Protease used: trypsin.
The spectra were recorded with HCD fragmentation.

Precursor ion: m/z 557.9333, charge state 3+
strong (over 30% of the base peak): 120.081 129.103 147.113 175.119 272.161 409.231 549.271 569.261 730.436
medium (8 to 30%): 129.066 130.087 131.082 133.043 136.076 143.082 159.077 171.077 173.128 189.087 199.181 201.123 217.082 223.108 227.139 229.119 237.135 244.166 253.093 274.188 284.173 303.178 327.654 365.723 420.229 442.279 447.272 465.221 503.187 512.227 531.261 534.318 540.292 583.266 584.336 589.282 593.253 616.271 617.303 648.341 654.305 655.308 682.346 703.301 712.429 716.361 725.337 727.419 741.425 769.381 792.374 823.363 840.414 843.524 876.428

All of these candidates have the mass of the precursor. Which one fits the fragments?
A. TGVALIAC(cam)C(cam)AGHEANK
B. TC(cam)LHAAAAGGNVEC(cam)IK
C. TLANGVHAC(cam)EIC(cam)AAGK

TC(cam)LHAAAAGGNVEC(cam)IK, candidate B.

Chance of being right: 0.90
Peak annotations: 129.103: y1-H2O, 130.087: y1-NH3, 133.043: C(cam) immonium, 147.113: y1, 327.654: b6++, 420.229: y3, 512.227: b4, 531.261: y4-H2O, 549.271: y4, 583.266: b5, 648.341: y5, 654.305: b6, 725.337: b7, 876.428: y8